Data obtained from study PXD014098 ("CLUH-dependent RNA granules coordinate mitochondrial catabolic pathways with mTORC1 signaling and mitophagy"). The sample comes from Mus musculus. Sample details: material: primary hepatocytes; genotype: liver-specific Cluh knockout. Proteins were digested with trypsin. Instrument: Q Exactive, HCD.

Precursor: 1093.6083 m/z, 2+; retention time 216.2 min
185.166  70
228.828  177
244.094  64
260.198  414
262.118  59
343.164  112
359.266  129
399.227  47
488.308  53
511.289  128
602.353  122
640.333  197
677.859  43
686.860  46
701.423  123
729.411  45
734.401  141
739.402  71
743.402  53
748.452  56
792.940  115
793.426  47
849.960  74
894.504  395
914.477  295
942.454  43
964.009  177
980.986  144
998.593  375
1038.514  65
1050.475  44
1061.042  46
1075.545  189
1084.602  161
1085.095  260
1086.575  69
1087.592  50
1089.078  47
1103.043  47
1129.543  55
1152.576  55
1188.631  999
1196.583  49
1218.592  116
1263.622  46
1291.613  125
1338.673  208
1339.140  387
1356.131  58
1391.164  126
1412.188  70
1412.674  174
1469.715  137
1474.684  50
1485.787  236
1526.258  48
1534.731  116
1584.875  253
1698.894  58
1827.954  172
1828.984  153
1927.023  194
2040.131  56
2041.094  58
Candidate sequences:
#1 LGLDYEERVLPSIVNEVLK (confidence 0.99)
Modifications: none
Elemental formula: C99H164N24O31
Monoisotopic mass: 2185.1994 Da
Bonds covered: 11 of 18
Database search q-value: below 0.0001
Source protein: Prohibitin-2 (Phb2, O35129)
Taxon: Mus musculus
Neutral mass: 2185.202 Da
Order not shown by the fragments: L1-D4, Y5-E6, E7-V9, P11-S12
Annotation:
185.166  70 = ?
228.828  177 = ?
244.094  64 = NE internal
260.198  414 = y2+
262.118  59 = ?
343.164  112 = VNE internal
359.266  129 = y3+
399.227  47 = b4+
488.308  53 = y4+
511.289  128 = PSIVN internal
602.353  122 = y5+
640.333  197 = PSIVNE internal
677.859  43 = b12-H2O++
686.860  46 = b12++
701.423  123 = y6+
729.411  45 = ?
734.401  141 = b13-H2O++
739.402  71 = ?
743.402  53 = b13++
748.452  56 = y13++
792.940  115 = b14++
793.426  47 = ?
849.960  74 = b15++
894.504  395 = y15++
914.477  295 = b16++
942.454  43 = ?
964.009  177 = b17++
980.986  144 = ?
998.593  375 = y9+
1038.514  65 = ?
1050.475  44 = ?
1061.042  46 = ?
1075.545  189 = b9+
1084.602  161 = parent-H2O++
1085.095  260 = parent-NH3++
1086.575  69 = ?
1087.592  50 = ?
1089.078  47 = ?
1103.043  47 = ?
1129.543  55 = ?
1152.576  55 = ?
1188.631  999 = b10+
1196.583  49 = ?
1218.592  116 = ?
1263.622  46 = ?
1291.613  125 = ?
1338.673  208 = ?
1339.140  387 = ?
1356.131  58 = ?
1391.164  126 = ?
1412.188  70 = ?
1412.674  174 = ?
1469.715  137 = ?
1474.684  50 = ?
1485.787  236 = b13+
1526.258  48 = ?
1534.731  116 = ?
1584.875  253 = b14+
1698.894  58 = b15+
1827.954  172 = b16+
1828.984  153 = ?
1927.023  194 = b17+
2040.131  56 = b18+
2041.094  58 = ?